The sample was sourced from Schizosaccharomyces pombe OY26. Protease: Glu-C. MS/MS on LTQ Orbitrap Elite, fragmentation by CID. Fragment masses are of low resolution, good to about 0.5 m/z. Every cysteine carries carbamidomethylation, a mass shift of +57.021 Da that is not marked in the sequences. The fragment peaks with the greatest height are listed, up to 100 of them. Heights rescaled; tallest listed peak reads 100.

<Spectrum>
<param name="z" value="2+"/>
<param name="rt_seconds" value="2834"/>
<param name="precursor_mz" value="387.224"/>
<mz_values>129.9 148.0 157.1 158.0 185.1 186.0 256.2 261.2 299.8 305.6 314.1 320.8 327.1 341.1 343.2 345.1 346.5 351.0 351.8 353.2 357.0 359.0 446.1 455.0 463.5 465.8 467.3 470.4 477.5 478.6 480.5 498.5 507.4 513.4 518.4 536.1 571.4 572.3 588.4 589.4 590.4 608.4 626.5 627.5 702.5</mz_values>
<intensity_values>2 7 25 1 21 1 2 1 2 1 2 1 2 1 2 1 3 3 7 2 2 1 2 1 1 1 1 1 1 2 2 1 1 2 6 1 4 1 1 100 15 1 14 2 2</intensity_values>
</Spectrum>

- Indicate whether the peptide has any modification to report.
  No modification to report.

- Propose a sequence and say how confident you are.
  {"ALAKELE": "high, 99%"}

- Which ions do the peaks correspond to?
  y5 589.4, a2 157.1, b2 185.1, y5 isotope 590.4, b6 626.5, y6++ 351.8, y1 148.0, y4 518.4, y5-H2O 571.4, b6 isotope 627.5, b3 256.2, y6 702.5

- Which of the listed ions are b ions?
  b2, b3 and b6.

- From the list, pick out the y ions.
  y1, y4, y5 and y6.